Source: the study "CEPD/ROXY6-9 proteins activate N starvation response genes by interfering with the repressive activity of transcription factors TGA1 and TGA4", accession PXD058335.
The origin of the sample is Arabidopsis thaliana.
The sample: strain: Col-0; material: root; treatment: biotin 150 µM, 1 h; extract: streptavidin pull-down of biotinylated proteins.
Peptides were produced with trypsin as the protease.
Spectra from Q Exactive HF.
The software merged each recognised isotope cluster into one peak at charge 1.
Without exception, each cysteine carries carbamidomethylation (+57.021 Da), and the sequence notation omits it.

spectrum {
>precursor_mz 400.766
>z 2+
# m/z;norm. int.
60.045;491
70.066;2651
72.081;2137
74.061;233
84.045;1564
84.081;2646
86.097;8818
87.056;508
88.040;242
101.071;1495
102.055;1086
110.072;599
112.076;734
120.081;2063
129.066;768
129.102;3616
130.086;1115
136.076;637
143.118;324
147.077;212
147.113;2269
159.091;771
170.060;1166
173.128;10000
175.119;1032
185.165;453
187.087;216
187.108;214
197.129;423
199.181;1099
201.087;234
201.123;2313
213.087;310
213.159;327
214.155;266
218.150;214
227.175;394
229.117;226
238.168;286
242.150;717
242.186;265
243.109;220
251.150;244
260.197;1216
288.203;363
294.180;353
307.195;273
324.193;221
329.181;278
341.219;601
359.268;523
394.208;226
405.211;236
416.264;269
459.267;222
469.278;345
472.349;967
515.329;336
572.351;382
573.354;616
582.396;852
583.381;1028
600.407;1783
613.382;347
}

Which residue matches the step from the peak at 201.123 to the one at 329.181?
The difference is 128.058, which corresponds to glutamine (Q), residue mass 128.059.

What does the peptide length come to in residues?
Number of residues: 7.

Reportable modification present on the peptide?
No, nothing to report.

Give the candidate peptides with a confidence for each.
SLQLVLK
Estimated confidence: very high

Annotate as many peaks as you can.
mz,ion
60.05,a1
72.08,imm(V)
84.05,imm(Q-NH3)
84.08,imm(K-NH3)
86.10,imm(L/I)
101.07,imm(Q)
129.10,y1-H2O
130.09,y1-NH3
147.11,y1
173.13,a2
185.17,int. LV-CO
201.12,b2
213.16,int. LV
214.16,int. LQ-CO
242.15,int. LQ
242.19,y2-H2O
260.20,y2
329.18,b3
341.22,int. QLV
359.27,y3
472.35,y4
583.38,y5-NH3
600.41,y5

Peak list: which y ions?
y1, y2, y3, y4 and y5.

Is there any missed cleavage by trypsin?
It has none.

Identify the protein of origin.
ARF guanine-nucleotide exchange factor GNOM (GN, Q42510), residues 1104 to 1110; number of other genes with the same peptide: 7.

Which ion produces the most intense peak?
Peak at m/z 173.128, assigned a2: the first 2 residues (SL), charge 1+, minus CO.